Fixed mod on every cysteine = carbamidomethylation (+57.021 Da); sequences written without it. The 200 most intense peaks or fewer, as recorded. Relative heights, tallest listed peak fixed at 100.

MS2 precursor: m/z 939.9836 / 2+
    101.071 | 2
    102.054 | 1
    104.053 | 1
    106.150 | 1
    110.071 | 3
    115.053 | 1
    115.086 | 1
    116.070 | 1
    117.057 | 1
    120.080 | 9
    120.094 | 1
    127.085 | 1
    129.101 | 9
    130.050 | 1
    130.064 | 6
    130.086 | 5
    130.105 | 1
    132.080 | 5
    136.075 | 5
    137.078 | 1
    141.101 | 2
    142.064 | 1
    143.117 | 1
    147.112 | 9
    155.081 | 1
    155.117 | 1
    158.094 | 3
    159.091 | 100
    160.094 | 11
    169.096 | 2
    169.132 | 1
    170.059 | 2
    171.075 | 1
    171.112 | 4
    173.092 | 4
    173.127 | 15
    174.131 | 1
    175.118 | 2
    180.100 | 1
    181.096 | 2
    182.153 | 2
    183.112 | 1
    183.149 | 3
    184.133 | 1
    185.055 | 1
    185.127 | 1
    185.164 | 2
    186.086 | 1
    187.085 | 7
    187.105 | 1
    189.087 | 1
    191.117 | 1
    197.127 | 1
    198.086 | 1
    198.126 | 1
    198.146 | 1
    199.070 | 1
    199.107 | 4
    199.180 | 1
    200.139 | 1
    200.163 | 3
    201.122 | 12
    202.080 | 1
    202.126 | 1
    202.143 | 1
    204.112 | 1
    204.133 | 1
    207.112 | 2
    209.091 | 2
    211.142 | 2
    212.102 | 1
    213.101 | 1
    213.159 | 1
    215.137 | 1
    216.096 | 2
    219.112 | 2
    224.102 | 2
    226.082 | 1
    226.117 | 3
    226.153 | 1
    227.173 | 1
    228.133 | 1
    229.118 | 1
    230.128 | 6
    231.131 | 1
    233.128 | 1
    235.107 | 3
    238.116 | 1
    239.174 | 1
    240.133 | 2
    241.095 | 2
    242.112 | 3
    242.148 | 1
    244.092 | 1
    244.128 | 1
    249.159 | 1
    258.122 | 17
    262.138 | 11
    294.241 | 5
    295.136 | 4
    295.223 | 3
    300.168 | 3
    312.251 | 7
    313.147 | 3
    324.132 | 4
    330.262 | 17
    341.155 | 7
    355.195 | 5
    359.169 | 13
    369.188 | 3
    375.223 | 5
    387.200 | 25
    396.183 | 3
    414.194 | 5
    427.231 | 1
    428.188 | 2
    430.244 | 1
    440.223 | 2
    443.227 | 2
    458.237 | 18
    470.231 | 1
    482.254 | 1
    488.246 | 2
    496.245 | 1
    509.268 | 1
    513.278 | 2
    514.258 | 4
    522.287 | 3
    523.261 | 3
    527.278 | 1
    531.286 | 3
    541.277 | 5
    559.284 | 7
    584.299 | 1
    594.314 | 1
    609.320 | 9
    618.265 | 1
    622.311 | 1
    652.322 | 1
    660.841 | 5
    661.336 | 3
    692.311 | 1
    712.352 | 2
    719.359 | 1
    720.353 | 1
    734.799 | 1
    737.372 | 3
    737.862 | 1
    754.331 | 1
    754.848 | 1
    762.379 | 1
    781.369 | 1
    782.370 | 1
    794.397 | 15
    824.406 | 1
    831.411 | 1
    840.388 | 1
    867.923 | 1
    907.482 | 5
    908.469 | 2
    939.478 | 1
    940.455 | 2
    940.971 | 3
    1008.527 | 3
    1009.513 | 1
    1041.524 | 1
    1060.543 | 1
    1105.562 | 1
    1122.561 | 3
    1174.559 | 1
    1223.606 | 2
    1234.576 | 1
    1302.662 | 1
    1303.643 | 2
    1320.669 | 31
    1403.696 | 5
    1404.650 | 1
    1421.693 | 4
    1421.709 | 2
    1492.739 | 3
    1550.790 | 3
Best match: SLWATPTNTLGQSFIDK (0.99)
PTMs: none; Chemical formula: C85H131N21O27; Calculated mass: 1877.9523 Da; Mass error: +0.2 ppm; Intensity explained: 68%; Backbone bonds with an ion: 15 of 16
Peak labels: 147.112 y1, 262.138 y2, 375.223 y3, 522.287 y4, 609.320 y5, 737.372 y6, 794.397 y7, 907.482 y8, 1008.527 y9, 1122.561 y10, 1223.606 y11, 1320.669 y12, 660.841 y12 2+, 1421.709 y13, 1492.739 y14, 201.122 b2, 387.200 b3, 458.237 b4, 559.284 b5, 129.101 y1-H2O, 130.086 y1-NH3, 244.128 y2-H2O, 719.359 y6-H2O, 720.353 y6-NH3, 1302.662 y12-H2O, 1303.643 y12-NH3, 652.322 y12-NH3 2+, 1403.696 y13-H2O, 831.411 y15-NH3 2+, 183.112 b2-H2O, 369.188 b3-H2O, 440.223 b4-H2O, 541.277 b5-H2O, 173.127 a2, 430.244 a4, 531.286 a5, 143.117 internal LG-CO, 155.081 internal AT-H2O, 171.112 internal LG, 173.092 internal AT, 181.096 internal TP-H2O, 186.086 internal GQ, 197.127 internal TL-H2O, 198.086 internal TN-H2O, 199.107 internal TP, 207.112 internal SF-CO, 215.137 internal TL, 216.096 internal TN, 229.118 internal ID, 230.128 internal WA-CO, 235.107 internal SF, 258.122 internal WA, 295.136 internal PTN-H2O, 300.168 internal LW, 313.147 internal PTN, 359.169 internal WAT, 414.194 internal TPTN, 527.278 internal PTNTL, 584.299 internal PTNTLG, 101.071 immonium Q, 120.080 immonium F, 159.091 immonium W, 160.094 immonium W isotope, 174.131 a2 isotope, 202.126 b2 isotope, 231.131 internal WA-CO isotope, 661.336 y12 2+ isotope

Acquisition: The proteins were cleaved with trypsin. Instrument: Q Exactive. Peaks come from MaxQuant's processed lists, in which most multiply charged fragments are given as 1+.